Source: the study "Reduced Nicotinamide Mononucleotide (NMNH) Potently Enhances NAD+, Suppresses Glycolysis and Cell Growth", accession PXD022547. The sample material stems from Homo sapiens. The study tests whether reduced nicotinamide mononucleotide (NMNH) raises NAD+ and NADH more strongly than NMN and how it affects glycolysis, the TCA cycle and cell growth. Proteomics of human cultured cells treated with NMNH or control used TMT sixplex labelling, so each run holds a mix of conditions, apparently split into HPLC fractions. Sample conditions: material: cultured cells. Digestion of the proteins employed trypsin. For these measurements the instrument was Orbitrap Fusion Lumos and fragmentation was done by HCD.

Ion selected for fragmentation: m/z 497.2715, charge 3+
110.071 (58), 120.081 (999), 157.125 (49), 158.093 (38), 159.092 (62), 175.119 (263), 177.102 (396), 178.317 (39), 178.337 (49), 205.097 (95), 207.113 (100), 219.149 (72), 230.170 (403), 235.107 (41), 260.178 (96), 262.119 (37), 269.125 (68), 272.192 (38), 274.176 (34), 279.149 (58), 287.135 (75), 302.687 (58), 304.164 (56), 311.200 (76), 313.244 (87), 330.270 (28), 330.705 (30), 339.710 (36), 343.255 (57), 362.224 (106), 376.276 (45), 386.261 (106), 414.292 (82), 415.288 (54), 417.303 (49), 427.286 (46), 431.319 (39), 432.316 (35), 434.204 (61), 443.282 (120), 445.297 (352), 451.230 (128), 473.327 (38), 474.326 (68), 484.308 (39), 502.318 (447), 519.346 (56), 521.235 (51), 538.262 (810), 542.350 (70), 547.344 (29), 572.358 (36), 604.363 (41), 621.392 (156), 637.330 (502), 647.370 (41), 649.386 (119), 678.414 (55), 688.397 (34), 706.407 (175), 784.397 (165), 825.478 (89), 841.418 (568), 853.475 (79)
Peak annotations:
ion	m/z
y1	175.119
y2	304.164
y3	451.230
y4	538.262
y5	637.330
y6	784.397
y7	841.418
b2	445.297
b3	502.318
b4	649.386
b5	706.407
b6	853.475
y1-NH3	158.093
y2-NH3	287.135
y3-NH3	434.204
y4-NH3	521.235
b2-H2O	427.286
b3-H2O	484.308
b5-H2O	688.397
a2	417.303
a3	474.326
a4	621.392
a5	678.414
a6	825.478
internal-GF-CO	177.102
internal-GF	205.097
internal-SF-CO	207.113
internal-SF	235.107
internal-GFG	262.119
internal-K[+229.1629]G	415.288
immonium F	120.081
whole tag	230.170
Assignment: SK[+229.1629]GFGFVSFER (confidence 99%)
Modified residues: a TMT 6/10/11-plex tag on K2; Chemical formula: C67[13C]4H105N16[15N]O18; Calculated mass: 1488.7928 Da; Precursor mass error: -0.1 ppm; Explained intensity: 78%; Order taken from the database: S1-K2